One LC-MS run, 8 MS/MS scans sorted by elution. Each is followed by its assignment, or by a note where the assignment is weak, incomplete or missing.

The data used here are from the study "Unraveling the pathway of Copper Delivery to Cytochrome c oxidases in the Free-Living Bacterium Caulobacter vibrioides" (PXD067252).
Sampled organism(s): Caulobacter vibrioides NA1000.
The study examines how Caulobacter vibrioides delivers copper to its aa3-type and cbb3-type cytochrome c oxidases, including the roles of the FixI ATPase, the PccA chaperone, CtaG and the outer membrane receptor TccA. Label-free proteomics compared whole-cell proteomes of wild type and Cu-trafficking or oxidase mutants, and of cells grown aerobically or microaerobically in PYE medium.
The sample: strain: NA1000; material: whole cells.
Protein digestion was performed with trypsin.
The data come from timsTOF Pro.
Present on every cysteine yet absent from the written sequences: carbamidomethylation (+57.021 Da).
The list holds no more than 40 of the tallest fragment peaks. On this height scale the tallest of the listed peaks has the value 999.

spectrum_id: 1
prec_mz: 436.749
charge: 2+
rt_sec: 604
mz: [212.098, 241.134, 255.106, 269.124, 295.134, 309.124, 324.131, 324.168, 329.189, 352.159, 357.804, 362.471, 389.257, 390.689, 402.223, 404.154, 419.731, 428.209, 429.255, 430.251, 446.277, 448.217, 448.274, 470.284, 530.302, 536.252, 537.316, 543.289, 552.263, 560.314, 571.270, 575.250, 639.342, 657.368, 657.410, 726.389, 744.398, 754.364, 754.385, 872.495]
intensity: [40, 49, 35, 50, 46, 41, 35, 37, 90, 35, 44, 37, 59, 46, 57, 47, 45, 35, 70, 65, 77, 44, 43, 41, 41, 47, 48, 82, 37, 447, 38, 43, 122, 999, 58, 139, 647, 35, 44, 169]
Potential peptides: unassigned

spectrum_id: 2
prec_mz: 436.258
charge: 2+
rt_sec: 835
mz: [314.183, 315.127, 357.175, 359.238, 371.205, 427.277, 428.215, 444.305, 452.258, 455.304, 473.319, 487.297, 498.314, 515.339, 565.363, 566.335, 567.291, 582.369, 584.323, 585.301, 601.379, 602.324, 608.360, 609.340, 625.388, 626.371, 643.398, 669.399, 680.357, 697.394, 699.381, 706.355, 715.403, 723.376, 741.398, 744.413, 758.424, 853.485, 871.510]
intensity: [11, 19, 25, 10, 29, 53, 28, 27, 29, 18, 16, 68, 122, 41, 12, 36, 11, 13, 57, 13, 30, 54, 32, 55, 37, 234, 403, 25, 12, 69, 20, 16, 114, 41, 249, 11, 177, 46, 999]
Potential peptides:
  IDQALRR: strong
Protein match: RNA polymerase-binding transcription factor DksA (dksA, B8H0C0) | Protein positions: 89-95
Ion assignments: 315.13 = int. DQA; 357.18 = b3; 371.21 = y6-NH3++; 427.28 = y3-NH3; 428.22 = b4; 444.31 = y3; 498.31 = y4-NH3; 515.34 = y4; 626.37 = y5-NH3; 643.40 = y5; 669.40 = a6; 697.39 = b6; 741.40 = y6-NH3; 758.42 = y6; 871.51 = precursor

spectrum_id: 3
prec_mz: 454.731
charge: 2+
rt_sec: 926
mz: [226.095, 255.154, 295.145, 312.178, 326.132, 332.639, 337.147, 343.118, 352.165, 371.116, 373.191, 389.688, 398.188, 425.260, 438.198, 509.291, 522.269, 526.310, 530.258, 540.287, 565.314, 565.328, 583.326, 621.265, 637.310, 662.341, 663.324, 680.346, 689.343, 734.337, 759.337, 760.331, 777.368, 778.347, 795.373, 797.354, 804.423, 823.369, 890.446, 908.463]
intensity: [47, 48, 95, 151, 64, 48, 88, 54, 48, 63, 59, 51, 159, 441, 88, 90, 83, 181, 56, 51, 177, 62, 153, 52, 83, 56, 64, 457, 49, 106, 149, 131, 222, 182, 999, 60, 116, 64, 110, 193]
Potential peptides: unknown

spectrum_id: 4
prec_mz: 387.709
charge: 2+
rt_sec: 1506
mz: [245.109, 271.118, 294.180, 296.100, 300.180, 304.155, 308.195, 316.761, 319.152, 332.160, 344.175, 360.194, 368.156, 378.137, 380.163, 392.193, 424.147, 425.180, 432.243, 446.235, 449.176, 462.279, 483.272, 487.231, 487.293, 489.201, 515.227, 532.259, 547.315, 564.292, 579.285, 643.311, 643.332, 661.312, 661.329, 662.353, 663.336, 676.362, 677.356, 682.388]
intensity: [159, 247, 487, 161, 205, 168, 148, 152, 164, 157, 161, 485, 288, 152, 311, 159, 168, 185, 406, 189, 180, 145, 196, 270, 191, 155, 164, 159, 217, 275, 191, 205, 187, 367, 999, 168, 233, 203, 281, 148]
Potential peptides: no peptide assigned

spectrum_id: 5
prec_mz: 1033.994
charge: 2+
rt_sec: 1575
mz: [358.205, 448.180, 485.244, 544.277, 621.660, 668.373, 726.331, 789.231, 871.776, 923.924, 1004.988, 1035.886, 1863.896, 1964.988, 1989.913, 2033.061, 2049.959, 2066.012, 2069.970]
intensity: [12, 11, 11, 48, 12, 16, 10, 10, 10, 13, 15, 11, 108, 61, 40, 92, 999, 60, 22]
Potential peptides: not identified

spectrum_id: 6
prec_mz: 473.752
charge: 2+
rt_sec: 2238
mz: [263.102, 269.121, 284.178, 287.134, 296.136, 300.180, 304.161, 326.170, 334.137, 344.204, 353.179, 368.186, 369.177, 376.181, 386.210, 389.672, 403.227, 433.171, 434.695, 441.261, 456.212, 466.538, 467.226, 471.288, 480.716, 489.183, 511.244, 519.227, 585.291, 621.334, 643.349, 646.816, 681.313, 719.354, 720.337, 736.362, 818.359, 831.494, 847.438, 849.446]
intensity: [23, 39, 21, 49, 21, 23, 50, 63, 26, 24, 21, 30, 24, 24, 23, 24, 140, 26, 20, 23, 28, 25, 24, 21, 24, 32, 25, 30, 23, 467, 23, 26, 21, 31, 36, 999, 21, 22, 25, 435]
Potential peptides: not identified

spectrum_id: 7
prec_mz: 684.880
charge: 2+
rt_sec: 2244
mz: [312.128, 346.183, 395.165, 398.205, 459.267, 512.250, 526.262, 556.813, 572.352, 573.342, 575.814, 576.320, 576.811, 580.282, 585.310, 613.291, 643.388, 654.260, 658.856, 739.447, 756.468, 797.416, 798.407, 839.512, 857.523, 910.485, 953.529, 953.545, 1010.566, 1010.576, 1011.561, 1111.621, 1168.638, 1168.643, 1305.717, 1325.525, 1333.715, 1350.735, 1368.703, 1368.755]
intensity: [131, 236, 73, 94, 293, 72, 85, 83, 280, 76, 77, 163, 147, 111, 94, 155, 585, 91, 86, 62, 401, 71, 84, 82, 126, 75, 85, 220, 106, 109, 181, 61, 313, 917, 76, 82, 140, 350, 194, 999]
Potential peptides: unassigned

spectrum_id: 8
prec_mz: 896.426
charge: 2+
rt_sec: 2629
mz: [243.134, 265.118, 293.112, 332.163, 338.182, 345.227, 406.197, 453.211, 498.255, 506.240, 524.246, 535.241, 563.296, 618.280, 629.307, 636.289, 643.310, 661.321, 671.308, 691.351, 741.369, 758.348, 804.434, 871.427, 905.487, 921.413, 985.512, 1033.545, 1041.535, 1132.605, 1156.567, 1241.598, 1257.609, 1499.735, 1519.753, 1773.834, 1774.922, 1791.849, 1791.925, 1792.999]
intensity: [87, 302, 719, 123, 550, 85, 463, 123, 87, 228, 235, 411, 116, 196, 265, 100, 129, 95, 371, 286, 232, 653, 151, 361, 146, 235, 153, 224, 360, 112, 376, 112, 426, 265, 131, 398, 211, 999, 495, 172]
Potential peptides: no peptide assigned
Seems to contain ions of: YELETNGLLSFADYR [z=2] - 293.11 = b2; 338.18 = y2; 406.20 = b3; 453.21 = y3; 524.25 = y4; 535.24 = b4; 636.29 = b5; 758.35 = y6; 871.43 = y7; 1041.54 = y9